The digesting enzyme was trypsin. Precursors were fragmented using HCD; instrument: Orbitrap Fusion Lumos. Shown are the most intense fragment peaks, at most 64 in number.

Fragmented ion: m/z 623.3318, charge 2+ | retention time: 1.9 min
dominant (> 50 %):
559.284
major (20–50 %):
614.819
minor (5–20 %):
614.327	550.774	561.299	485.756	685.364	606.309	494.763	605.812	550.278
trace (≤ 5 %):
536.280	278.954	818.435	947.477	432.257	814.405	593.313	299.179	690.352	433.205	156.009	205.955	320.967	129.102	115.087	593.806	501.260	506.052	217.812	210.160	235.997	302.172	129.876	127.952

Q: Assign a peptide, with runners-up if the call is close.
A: AAREKEEREK
P(correct): 99%
Also possible: -

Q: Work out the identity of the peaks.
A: {"432.26": "y3 +REK", "561.30": "y4 +E", "818.44": "y6 +KE", "947.48": "y7 +E", "299.18": "b3 +AAR", "685.36": "b6 +EKE", "814.41": "b7 +E", "485.76": "b8++ +R", "550.28": "b9++ +E", "129.10": "y1-H2O", "115.09": "a2", "614.33": "precursor-H2O++", "614.82": "precursor-NH3++"}

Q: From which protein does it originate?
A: Bromodomain-containing protein 4 (BRD4, O60885), residues 1230 to 1239.